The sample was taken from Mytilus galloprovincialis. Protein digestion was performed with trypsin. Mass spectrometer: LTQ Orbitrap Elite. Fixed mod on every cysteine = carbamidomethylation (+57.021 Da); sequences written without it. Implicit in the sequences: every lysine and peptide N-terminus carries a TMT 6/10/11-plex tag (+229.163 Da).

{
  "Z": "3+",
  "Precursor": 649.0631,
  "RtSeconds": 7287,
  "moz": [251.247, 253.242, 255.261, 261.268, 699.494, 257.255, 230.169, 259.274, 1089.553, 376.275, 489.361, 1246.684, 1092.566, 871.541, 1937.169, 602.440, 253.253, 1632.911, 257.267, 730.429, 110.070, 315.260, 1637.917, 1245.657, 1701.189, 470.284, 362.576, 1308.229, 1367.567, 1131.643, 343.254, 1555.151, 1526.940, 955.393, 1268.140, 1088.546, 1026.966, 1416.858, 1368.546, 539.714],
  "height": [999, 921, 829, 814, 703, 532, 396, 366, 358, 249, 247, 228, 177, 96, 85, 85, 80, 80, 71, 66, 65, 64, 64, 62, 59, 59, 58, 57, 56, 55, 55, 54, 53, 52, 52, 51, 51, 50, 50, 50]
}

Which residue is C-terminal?
K, lysine.

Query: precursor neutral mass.
In daltons, 1944.167, from (m/z − 1.00728) × 3.

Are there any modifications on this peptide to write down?
Modifications to report: none.

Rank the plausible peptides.
IKNEMGDPLLK
P(correct): 0.99

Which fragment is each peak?
699.494 y4 | 230.169 whole tag | 376.275 y1 | 489.361 y2 | 1246.684 b7 | 871.541 y6 | 602.440 y3 | 315.260 a1 | 1245.657 y9 | 1131.643 b6 | 343.254 b1

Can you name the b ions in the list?
b1, b6 and b7.

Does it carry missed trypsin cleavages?
Missed after K2; count 1.